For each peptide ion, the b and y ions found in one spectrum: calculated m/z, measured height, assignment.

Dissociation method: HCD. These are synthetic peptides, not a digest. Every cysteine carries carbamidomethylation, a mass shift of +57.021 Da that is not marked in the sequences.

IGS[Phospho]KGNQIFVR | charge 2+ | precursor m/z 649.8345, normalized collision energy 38
171.11	3	b2
175.12	41	y1
274.19	11	y2
421.26	30	y3
481.28	4	y8++
534.34	22	y4
662.40	15	y5
776.44	43	y6
833.46	100	y7
961.56	7	y8

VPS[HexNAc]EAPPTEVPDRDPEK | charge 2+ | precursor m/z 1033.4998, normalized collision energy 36
147.11	3	y1
197.13	10	b2
373.21	29	y3
641.82	5	y11++
644.34	18	y5
690.34	100	y12++
725.86	4	y13++
856.42	38	y7
955.48	14	y8
1185.57	4	y10
1282.63	25	y11
1379.68	86	y12
1450.72	15	y13

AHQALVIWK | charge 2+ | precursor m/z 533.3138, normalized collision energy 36
147.11	26	y1
209.10	100	b2
333.19	53	y2
337.16	29	b3
408.20	18	b4
446.28	17	y3
497.80	11	y8++
521.28	29	b5
545.34	7	y4
620.35	39	b6
658.43	4	y5
729.47	12	y6
733.44	10	b7
857.52	15	y7